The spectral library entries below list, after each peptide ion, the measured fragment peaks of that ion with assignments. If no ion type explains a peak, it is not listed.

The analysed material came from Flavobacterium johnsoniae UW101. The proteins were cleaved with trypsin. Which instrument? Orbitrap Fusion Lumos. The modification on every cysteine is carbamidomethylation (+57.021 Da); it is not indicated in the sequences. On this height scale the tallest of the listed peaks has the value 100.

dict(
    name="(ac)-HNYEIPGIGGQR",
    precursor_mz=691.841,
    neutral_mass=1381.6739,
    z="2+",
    mz_array=[152.081, 175.119, 294.119, 457.180, 568.214, 586.224, 667.353, 682.838, 684.377, 797.462, 926.503, 1089.563, 1203.608],
    intensity_array=[49, 7, 35, 10, 16, 19, 11, 28, 100, 12, 22, 42, 27],
    label=["a1", "y1", "b2", "b3", "b4-H2O", "b4", "y7-NH3", "parent-H2O^2", "y7", "y8", "y9", "y10", "y11"]
)
Confidence: 90%

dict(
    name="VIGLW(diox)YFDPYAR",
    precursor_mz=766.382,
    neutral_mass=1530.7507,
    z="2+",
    mz_array=[136.076, 185.165, 213.160, 270.181, 389.183, 506.272, 716.846, 768.368, 931.433, 1132.472, 1149.499, 1319.606],
    intensity_array=[6, 38, 16, 23, 10, 100, 7, 16, 25, 12, 13, 31],
    label=["immonium Y", "a2", "b2", "b3", "internal-GLW(diox)", "y4", "y11^2", "y6", "y7", "y8-NH3", "y8", "y10"]
)
Confidence: 90%